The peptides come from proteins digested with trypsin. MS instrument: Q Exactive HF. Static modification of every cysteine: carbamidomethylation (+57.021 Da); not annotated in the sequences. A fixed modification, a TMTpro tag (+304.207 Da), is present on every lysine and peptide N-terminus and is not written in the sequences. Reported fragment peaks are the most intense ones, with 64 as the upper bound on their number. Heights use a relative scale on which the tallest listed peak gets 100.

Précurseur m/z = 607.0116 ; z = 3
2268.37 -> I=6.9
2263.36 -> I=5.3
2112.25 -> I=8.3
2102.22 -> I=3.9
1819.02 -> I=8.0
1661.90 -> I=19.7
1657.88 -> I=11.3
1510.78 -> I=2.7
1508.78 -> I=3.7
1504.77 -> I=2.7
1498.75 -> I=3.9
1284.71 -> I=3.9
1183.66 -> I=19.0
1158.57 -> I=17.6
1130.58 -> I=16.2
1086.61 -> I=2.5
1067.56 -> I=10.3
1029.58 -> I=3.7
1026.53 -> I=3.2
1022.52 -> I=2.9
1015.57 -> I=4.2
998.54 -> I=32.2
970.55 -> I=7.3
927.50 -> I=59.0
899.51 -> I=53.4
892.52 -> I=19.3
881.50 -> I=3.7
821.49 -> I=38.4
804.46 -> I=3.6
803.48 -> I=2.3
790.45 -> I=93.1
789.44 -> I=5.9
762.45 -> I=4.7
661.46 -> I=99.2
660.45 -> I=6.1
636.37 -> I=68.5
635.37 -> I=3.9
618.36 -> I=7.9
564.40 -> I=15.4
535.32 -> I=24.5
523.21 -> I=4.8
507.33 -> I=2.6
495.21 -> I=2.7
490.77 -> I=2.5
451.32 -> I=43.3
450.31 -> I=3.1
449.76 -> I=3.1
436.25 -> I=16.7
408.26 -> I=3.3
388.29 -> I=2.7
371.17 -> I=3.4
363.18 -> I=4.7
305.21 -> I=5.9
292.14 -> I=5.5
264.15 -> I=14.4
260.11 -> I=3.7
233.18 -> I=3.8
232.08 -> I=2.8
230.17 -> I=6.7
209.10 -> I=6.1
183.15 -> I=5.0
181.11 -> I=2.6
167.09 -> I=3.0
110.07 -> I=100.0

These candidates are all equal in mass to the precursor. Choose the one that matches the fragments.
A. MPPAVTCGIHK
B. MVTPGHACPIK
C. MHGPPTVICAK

B: MVTPGHACPIK.

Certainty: 99%
Fragment ions: 110.07 Imm-H | 181.11 HA-CO internal | 209.10 HA internal | 232.08 AC internal | 292.14 PGH internal | 305.21 whole tag | 363.18 PGHA internal | 371.17 CPI internal | 408.26 a1+ | 436.25 b1+ | 451.32 y1+ | 490.77 b7-H2O++ | 507.33 a2+ | 523.21 PGHAC internal | 535.32 b2+ | 564.40 y2+ | 618.36 b3-H2O+ | 636.37 b3+ | 661.46 y3+ | 762.45 a5+ | 790.45 b5+ | 803.48 y4-H2O+ | 804.46 y4-NH3+ | 821.49 y4+ | 892.52 y5+ | 899.51 a6+ | 927.50 b6+ | 970.55 a7+ | 998.54 b7+ | 1029.58 y6+ | 1086.61 y7+ | 1130.58 a8+ | 1158.57 b8+ | 1183.66 y8+ | 1284.71 y9+ | 1819.02 precursor+